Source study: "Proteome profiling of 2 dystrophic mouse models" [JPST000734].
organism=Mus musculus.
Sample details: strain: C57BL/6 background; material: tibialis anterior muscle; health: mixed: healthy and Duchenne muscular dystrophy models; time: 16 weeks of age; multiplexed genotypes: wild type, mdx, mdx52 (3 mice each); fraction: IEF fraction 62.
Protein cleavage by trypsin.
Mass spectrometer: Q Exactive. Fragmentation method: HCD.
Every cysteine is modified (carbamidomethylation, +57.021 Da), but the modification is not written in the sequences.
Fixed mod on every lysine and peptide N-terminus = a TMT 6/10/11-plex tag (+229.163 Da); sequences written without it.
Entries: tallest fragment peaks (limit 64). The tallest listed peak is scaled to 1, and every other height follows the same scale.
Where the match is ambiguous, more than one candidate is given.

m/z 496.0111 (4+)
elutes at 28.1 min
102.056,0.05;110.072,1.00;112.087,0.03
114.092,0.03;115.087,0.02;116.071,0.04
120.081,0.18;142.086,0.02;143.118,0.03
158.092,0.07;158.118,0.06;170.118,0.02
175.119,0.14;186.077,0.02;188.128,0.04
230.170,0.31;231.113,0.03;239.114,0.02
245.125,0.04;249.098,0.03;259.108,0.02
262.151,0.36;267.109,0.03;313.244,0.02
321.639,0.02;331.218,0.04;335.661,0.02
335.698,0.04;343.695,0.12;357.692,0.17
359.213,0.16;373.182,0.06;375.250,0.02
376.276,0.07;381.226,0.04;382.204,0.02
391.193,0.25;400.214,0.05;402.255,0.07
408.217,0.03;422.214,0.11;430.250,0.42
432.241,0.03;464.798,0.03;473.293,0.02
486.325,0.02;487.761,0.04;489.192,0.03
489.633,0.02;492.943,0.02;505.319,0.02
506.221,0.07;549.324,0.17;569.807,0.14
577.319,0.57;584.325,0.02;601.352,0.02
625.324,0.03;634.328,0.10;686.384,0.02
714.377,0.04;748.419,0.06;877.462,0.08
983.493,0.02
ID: EAFHEFQKDESR [99%]
Mods: only the fixed ones | Monoisotopic mass: 1980.0107 Da | Mass error: +2.3 ppm | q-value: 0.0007 | Protein match: Phosphorylase b kinase regulatory subunit beta (Phkb, Q7TSH2) | Position in protein: 1022-1033 | Protein's organism: Mus musculus | Measured neutral mass: 1980.015 Da | Residues whose order the peaks leave open: F6-Q7
Peak labels:
102.056,0.05 "E immonium";110.072,1.00 "H immonium";112.087,0.03 "R-NH3 immonium"
114.092,0.03 "?";115.087,0.02 "?";116.071,0.04 "?"
120.081,0.18 "F immonium";142.086,0.02 "?";143.118,0.03 "?"
158.092,0.07 "y1-NH3";158.118,0.06 "?";170.118,0.02 "?"
175.119,0.14 "y1";186.077,0.02 "?";188.128,0.04 "?"
230.170,0.31 "whole tag";231.113,0.03 "?";239.114,0.02 "int HE-CO"
245.125,0.04 "y2-NH3";249.098,0.03 "int HE-H2O";259.108,0.02 "?"
262.151,0.36 "y2";267.109,0.03 "int HE";313.244,0.02 "?"
321.639,0.02 "?";331.218,0.04 "a1";335.661,0.02 "?"
335.698,0.04 "?";343.695,0.12 "?";357.692,0.17 "b4++"
359.213,0.16 "b1";373.182,0.06 "y3-H2O";375.250,0.02 "?"
376.276,0.07 "?";381.226,0.04 "?";382.204,0.02 "?"
391.193,0.25 "y3";400.214,0.05 "?";402.255,0.07 "a2"
408.217,0.03 "?";422.214,0.11 "b5++";430.250,0.42 "b2"
432.241,0.03 "y5++";464.798,0.03 "?";473.293,0.02 "int KD"
486.325,0.02 "int QK";487.761,0.04 "y6-NH3++";489.192,0.03 "y4-NH3"
489.633,0.02 "?";492.943,0.02 "?";505.319,0.02 "?"
506.221,0.07 "y4";549.324,0.17 "a3";569.807,0.14 "y7++"
577.319,0.57 "b3";584.325,0.02 "?";601.352,0.02 "int QKD"
625.324,0.03 "y8-H2O++";634.328,0.10 "y8++";686.384,0.02 "a4"
714.377,0.04 "b4";748.419,0.06 "int FQKD";877.462,0.08 "?"
983.493,0.02 "?"